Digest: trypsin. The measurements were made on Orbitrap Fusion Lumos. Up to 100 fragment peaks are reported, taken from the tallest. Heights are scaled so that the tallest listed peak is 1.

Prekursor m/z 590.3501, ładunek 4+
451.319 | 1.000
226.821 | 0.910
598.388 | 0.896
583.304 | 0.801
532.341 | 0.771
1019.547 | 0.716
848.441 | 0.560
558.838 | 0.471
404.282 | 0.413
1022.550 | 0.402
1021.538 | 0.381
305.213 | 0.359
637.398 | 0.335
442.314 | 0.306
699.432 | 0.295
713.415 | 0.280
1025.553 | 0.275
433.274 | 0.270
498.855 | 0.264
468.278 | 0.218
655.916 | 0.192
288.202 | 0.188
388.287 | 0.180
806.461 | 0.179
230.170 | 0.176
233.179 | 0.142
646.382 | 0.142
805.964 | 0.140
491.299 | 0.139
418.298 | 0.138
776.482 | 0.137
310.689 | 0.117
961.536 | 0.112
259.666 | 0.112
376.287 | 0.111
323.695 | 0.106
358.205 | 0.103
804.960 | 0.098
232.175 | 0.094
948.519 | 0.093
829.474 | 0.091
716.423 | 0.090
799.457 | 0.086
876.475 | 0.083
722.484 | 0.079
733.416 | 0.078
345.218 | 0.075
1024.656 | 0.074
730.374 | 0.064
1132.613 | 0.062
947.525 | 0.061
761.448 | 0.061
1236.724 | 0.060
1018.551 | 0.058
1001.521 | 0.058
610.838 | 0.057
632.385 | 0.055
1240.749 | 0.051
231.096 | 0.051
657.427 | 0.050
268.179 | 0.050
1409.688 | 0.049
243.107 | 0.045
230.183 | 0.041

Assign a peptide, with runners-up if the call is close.
[TMTpro]-VNQSDISDAQIK[TMTpro]K[TMTpro] [very high, 98%]

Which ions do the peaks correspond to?
451.319: y1, 442.314: y2 2+, 498.855: y3 2+, 655.916: y6 2+, 699.432: y7 2+, 404.282: b1, 646.382: b3, 733.416: b4, 848.441: b5, 376.287: a1, 305.213: cleaved tag